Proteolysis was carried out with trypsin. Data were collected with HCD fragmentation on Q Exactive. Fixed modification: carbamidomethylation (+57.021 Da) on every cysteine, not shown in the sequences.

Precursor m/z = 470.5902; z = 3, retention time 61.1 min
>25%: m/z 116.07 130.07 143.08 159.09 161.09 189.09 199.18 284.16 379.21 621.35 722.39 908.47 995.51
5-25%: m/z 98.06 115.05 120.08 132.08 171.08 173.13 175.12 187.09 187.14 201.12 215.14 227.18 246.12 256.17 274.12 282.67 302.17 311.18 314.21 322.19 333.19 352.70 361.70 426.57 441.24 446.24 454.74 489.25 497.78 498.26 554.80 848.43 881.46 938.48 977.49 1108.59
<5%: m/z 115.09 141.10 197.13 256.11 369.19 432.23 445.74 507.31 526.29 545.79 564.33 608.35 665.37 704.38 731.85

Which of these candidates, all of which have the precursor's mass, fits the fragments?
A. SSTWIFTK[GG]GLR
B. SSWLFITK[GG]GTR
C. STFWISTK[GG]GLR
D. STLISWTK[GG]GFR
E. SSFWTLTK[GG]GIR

D: STLISWTK[GG]GFR. Matches (b and y ions) = 1 for A, 2 for B, 2 for C, 15 for D and 1 for E.

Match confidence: confident
Fragment matches: 995.51 is y7; 199.18 is int LI-CO; 722.39 is y5; 379.21 is y3; 161.09 is a2; 189.09 is b2; 621.35 is y4; 284.16 is b3-H2O; 159.09 is Imm-W; 908.47 is y6; 246.12 is int SW-CO; 227.18 is int LI; 175.12 is y1; 498.26 is y7++; 274.12 is int SW; 171.08 is b2-H2O; 187.14 is int TL-CO; 201.12 is int IS; 454.74 is y6++; 215.14 is int TL; 361.70 is y5++; 489.25 is y7-H2O++; 554.80 is y8++; 977.49 is y7-H2O; 352.70 is y5-H2O++; 302.17 is b3; 1108.59 is y8; 173.13 is int IS-CO; 314.21 is int LIS; 322.19 is y2; 311.18 is y4++; 120.08 is Imm-F; 197.13 is int TL-H2O; 256.11 is int SW-H2O; 545.79 is y8-H2O++; 445.74 is y6-H2O++; 704.38 is y5-H2O